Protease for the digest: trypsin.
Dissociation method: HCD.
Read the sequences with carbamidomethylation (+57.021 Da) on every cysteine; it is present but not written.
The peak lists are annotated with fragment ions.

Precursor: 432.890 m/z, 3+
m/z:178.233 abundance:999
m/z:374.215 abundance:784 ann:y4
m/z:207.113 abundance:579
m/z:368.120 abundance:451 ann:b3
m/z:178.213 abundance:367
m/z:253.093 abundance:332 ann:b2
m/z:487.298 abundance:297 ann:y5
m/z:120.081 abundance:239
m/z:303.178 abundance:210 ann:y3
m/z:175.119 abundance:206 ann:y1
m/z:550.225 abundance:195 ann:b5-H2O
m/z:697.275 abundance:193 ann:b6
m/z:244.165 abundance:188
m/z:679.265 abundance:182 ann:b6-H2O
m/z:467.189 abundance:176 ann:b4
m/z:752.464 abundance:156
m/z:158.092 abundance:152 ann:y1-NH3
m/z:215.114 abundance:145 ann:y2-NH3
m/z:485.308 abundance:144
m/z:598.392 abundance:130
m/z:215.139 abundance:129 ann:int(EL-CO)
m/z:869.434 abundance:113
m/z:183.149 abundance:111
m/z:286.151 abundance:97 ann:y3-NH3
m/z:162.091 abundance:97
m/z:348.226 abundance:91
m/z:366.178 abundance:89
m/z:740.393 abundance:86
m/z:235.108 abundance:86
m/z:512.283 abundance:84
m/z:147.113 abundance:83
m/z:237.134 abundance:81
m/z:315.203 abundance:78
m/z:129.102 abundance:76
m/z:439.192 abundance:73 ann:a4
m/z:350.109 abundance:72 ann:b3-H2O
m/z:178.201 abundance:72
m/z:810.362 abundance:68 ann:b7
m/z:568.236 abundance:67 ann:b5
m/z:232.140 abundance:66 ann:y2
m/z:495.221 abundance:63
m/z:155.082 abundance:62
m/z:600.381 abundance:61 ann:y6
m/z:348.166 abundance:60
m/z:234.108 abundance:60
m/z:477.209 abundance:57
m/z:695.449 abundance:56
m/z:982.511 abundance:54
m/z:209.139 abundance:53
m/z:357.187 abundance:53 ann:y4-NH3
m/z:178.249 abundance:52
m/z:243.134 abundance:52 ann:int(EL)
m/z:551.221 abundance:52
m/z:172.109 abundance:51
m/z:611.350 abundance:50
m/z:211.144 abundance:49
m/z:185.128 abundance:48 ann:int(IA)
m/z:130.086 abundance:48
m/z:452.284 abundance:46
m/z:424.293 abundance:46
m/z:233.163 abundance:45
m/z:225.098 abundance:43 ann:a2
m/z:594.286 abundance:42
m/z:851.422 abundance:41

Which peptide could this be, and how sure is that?
#1 DHDVTELIAAGR | near certain, 99%
Probably mixed in: IGPLGLAPK (2+, m/z 433.28): y1 (147.113), y2 (244.165), y3 (315.203), y5 (485.308), y6 (598.392), y7 (695.449), y8 (752.464)